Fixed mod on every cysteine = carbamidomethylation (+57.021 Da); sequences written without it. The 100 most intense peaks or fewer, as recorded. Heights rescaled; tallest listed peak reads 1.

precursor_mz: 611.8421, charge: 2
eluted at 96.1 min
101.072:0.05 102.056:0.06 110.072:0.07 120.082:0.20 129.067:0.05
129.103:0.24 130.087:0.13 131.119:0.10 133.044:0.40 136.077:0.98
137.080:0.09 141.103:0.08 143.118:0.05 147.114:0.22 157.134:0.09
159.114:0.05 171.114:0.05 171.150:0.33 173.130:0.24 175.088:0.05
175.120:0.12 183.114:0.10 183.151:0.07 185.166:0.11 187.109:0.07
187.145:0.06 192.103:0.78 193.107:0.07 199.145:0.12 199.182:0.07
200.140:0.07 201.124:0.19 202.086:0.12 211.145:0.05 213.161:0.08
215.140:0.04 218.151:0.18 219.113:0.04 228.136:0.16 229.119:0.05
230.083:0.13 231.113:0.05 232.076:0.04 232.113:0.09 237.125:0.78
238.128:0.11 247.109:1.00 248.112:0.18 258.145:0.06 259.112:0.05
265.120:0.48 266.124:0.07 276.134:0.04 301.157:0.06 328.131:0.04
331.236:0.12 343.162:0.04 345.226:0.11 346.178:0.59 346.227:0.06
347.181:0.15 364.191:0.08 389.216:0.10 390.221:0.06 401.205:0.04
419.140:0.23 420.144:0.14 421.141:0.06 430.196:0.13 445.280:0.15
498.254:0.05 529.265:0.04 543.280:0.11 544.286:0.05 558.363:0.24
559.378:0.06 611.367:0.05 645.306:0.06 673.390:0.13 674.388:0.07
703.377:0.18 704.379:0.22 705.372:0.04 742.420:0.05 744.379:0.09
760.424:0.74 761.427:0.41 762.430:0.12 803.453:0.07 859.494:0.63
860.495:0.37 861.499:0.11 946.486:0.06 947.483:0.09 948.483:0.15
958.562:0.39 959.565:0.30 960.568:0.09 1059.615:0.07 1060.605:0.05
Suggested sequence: YTVVSDINLAK - very high, 99%
Modified residues: none; Molecular formula: C55H91N13O18; Backbone bonds with an ion: 10 of 10; From protein: All-trans-retinol dehydrogenase [NAD(+)] ADH4 (ADH4, P08319); Residues: 155-165; Organism: Homo sapiens; Precursor neutral mass: 1221.670 Da; Residues the ladder does not order: none
Assigned peaks: 247.11 b(2)-H2O+ | 136.08 Y immonium | 237.13 a(2)+ | 760.42 y(7)+ | 859.49 y(8)+ | 346.18 b(3)-H2O+ | 265.12 b(2)+ | 761.43 y(7)+ 13C | 958.56 y(9)+ | 860.50 y(8)+ 13C | 171.15 internal-VV-CO | 959.57 y(9)+ 13C | 129.10 y(1)-H2O+ | 558.36 y(5)+ | 147.11 y(1)+ | 201.12 y(2)-NH3+ | 218.15 y(2)+ | 248.11 b(2)-H2O+ 13C | 228.14 internal-IN | 347.18 b(3)-H2O+ 13C | 445.28 y(4)+ | 673.39 y(6)+ | 430.20 internal-SDIN | 130.09 y(1)-NH3+ | 199.15 internal-VV | 331.24 y(3)+ | 762.43 y(7)+ 13C2 | 238.13 a(2)+ 13C | 861.50 y(8)+ 13C2 | 960.57 y(9)+ 13C2 | 137.08 Y immonium 13C | 364.19 b(3)+ | 674.39 y(6)+ 13C | 1059.62 y(10)+ | 266.12 b(2)+ 13C | 200.14 y(2)-H2O+ | 187.11 internal-VS | 229.12 internal-DI | 742.42 y(7)-H2O+ | 159.11 internal-VS-CO | 343.16 internal-DIN | 401.21 internal-VVSD

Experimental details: The material is from Homo sapiens. Experimental condition: method: Q Exactive, LC-MS/MS. The fragments were produced by HCD.